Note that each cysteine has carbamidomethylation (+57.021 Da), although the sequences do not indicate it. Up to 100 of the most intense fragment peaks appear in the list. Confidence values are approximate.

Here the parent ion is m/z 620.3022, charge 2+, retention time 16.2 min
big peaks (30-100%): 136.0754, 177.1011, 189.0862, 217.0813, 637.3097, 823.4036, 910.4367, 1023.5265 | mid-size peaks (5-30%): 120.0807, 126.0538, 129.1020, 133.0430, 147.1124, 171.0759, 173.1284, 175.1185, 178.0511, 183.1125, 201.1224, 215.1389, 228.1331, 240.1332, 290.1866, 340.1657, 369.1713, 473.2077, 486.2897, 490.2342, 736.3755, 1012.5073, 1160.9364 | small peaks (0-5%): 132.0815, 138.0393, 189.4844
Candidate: SELSSVFWER
Confidence: firm
Chemical formula: C56H82N14O18
Calculated mass: 1238.5932 Da
Precursor mass error: -2.7 ppm
Matched intensity: 70%
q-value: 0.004
Protein match: Vacuolar proton translocating ATPase 100 kDa subunit (vatM, Q54E04)
Location: 731-740
Organism: Dictyostelium discoideum
Observed mass: 1238.590 Da
Order not fixed by the main ion series: S1-E2, W8-E9
Assigned peaks:
* 175.1185 = y1
* 490.2342 = y3
* 637.3097 = y4
* 736.3755 = y5
* 823.4036 = y6
* 910.4367 = y7
* 1023.5265 = y8
* 217.0813 = b2
* 473.2077 = y3-NH3
* 189.0862 = a2
* 173.1284 = LS-CO internal
* 183.1125 = LS-H2O internal
* 201.1224 = LS internal
* 120.0807 = imm. F

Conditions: The study's record names Dictyostelium discoideum and Salmonella enterica subsp. enterica serovar Typhimurium str. 14028S. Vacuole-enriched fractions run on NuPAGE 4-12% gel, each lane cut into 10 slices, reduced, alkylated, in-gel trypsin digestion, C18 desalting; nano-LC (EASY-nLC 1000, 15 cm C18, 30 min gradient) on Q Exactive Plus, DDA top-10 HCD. Recorded for this sample: fraction: gel slice 1. Protease: trypsin. Fragmentation was carried out by HCD.